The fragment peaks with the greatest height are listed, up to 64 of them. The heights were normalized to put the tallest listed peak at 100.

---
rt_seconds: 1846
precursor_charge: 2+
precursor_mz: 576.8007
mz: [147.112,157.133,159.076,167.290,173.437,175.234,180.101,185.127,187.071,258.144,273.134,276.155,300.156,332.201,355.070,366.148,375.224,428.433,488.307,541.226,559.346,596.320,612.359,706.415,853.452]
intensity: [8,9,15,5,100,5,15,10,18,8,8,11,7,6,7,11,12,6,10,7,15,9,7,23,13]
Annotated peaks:
y(1): 147.112
y(2): 276.155
y(3): 375.224
y(4): 488.307
y(5): 559.346
y(6): 706.415
y(7): 853.452
b(2): 187.071
b(3): 300.156
y(2)-H2O: 258.144
a(2): 159.076
AL-CO internal: 157.133
AL internal: 185.127
M(+15.99)FA internal: 366.148
Rank 1: GELM(+15.99)FALVEK
Conf.: firm
Could also be: none
Calculated monoisotopic mass: 1151.5896 Da
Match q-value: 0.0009
Source protein: 3-hydroxyacyl-[acyl-carrier-protein] dehydratase FabZ (fabZ, Q18CL9)
Position in protein: 133-142
Protein's organism: Clostridioides difficile
Neutral mass: 1151.587 Da
Stretches of unproven order: G1-E2

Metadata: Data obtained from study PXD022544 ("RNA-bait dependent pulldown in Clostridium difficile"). The origin of the sample is Clostridioides difficile 630. Bait RNAs coupled to adaptor-biotin streptavidin Dynabeads M-270; lysate applied, washed, eluted with LDS sample buffer; LC-MS/MS on Orbitrap Fusion. Recorded for this sample: strain: 630; material: cell lysate; extract: RNA-bait pull-down eluate (streptavidin beads). Proteolysis was carried out with trypsin. Setup: Orbitrap Fusion, HCD.